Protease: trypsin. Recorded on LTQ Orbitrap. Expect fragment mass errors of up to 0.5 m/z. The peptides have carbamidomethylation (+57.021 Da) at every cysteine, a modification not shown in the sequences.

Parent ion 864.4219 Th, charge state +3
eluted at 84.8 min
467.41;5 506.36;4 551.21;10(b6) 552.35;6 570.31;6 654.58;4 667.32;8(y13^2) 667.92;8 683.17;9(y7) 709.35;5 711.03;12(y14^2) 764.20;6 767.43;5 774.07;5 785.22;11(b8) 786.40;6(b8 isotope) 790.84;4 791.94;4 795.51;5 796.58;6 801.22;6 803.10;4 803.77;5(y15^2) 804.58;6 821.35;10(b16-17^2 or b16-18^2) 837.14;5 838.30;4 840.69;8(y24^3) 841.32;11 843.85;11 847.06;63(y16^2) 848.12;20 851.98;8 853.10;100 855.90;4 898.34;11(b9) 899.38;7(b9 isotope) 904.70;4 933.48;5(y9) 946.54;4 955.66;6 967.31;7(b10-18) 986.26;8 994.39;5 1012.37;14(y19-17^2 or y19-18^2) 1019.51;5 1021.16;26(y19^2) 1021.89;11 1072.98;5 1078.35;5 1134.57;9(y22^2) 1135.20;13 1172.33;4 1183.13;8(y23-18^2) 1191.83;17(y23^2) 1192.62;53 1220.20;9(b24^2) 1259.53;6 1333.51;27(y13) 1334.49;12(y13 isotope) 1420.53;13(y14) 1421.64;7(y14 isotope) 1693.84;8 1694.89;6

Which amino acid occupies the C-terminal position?
K = lysine.

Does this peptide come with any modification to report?
Yes. Modification(s): a heavy SILAC label on K25.

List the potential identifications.
- AHDGGIYAISWSPDSTHLLSASGDK(+6) (99%)